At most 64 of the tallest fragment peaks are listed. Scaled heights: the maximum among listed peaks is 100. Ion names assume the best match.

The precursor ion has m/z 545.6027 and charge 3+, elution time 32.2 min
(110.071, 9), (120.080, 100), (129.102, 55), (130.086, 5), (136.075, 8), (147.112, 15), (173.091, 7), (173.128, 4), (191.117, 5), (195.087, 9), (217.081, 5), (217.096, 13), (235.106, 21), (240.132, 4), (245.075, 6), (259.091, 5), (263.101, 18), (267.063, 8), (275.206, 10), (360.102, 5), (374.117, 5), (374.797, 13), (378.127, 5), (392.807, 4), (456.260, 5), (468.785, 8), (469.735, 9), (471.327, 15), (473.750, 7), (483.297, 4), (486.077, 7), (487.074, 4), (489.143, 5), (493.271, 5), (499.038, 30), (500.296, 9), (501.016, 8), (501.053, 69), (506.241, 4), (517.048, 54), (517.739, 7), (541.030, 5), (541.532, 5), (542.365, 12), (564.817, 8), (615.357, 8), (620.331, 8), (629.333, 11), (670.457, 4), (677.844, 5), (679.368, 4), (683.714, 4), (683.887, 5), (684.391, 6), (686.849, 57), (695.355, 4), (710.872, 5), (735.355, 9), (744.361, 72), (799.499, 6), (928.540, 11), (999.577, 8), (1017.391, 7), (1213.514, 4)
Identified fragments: [(120.080, "immonium F"), (744.361, "y(13)^2+"), (686.849, "y(12)^2+"), (129.102, "y(1)-H2O"), (235.106, "a(2)"), (263.101, "b(2)"), (147.112, "y(1)"), (471.327, "y(4)"), (542.365, "y(5)"), (629.333, "y(11)^2+"), (928.540, "y(8)"), (275.206, "y(2)"), (735.355, "y(13)-H2O^2+"), (500.296, "y(9)^2+"), (620.331, "y(11)-H2O^2+"), (999.577, "y(9)"), (564.817, "y(10)^2+"), (245.075, "internal DE"), (799.499, "y(7)"), (130.086, "y(1)-NH3"), (217.081, "internal DE-CO"), (374.117, "internal DEE"), (677.844, "y(12)-H2O^2+"), (259.091, "internal EE"), (456.260, "y(8)-NH3^2+"), (360.102, "internal DDE"), (489.143, "internal DDEE"), (378.127, "b(3)"), (670.457, "y(6)")]
ID: FDDEEAEEKAPVKK, probability 99%
Elemental formula: C71H111N17O27 | Monoisotopic mass: 1633.7835 Da | Precursor error: +1.7 ppm | Matched intensity: 58% | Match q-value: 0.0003 | Residues the ladder does not order: P11-V12

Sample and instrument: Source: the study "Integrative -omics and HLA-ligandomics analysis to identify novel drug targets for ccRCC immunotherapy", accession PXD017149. Species of origin: Homo sapiens. Recorded for this sample: material: tumor tissue; clinical group: clear cell renal cell carcinoma; extract: HLA class II peptides (Tü39 and L243 immunoprecipitation). Which protease was used? None; the peptides were measured undigested. Mass spectrometer: LTQ Orbitrap. Fragmentation method: HCD.